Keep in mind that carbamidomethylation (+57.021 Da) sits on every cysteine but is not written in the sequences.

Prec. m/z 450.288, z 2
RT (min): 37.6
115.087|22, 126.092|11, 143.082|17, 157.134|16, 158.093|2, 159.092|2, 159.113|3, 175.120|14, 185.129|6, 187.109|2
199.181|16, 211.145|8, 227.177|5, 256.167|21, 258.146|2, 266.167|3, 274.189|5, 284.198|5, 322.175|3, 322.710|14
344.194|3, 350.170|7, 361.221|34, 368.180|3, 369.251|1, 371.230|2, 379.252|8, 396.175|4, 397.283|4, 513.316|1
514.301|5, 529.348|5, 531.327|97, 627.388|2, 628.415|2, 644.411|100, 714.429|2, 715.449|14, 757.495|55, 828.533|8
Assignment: AALLK(ac)SVR [firm]
Mods: acetylation on K5
Molecular formula: C40H74N12O11
Theoretical neutral mass: 898.5600 Da
Intensity explained: 91%
Cleavages seen: 7 of 7
Organism: Saccharomyces cerevisiae
Measured neutral mass: 898.561 Da
Stretches of unproven order: none
Ion assignments: a2 115.087, imm K(ac)-NH3 126.092, b2 143.082, AL-CO internal 157.134, y1-NH3 158.093, SV-CO internal 159.113, y1 175.120, AL internal 185.129, SV internal 187.109, LL-CO internal 199.181, LL internal 227.177, b3 256.167, K(ac)S internal 258.146, y4^2 266.167, y2 274.189, LK(ac) internal 284.198, y5^2 322.710, y3-NH3 344.194, y3 361.221, b4 369.251, LK(ac)S internal 371.230, y6^2 379.252, LLK(ac) internal 397.283, y4-H2O 513.316, y4-NH3 514.301, y4 531.327, y5-NH3 627.388, y5 644.411, y6 757.495, y7 828.533

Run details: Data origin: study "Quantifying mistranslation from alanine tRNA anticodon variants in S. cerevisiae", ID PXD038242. Species of origin: Saccharomyces cerevisiae. Peptides were produced with trypsin as the protease. Instrument and fragmentation method: Orbitrap Eclipse, HCD.